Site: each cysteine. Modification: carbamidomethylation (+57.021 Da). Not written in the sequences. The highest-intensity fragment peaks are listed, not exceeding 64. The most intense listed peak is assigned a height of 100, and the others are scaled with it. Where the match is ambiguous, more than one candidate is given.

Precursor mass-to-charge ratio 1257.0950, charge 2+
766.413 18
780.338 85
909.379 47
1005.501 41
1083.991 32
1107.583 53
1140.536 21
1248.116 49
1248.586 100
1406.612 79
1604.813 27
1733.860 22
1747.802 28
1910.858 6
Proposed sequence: RGHNEADEPNGTQPLMYQQISK
Confidence: good
Mods: none; Explained intensity: 93%; Bond coverage: 7 of 21; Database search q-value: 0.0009; Taxon: Pseudomonas putida
Fragment annotation: 766.413 (y(6)) | 780.338 (b(7)) | 909.379 (b(8)) | 1083.991 (b(19) 2+) | 1107.583 (y(9)) | 1140.536 (b(20) 2+) | 1248.116 (precursor-H2O 2+) | 1248.586 (precursor-NH3 2+) | 1406.612 (b(13)) | 1604.813 (y(14)) | 1733.860 (y(15)) | 1747.802 (b(16)) | 1910.858 (b(17))

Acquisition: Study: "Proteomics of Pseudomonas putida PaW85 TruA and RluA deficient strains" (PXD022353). Sample: Pseudomonas putida KT2440. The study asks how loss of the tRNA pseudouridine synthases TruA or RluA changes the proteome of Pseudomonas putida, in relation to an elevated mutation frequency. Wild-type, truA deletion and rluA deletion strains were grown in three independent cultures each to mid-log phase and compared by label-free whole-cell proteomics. Proteins were digested with trypsin. The experiment used LTQ Orbitrap XL as its mass spectrometer.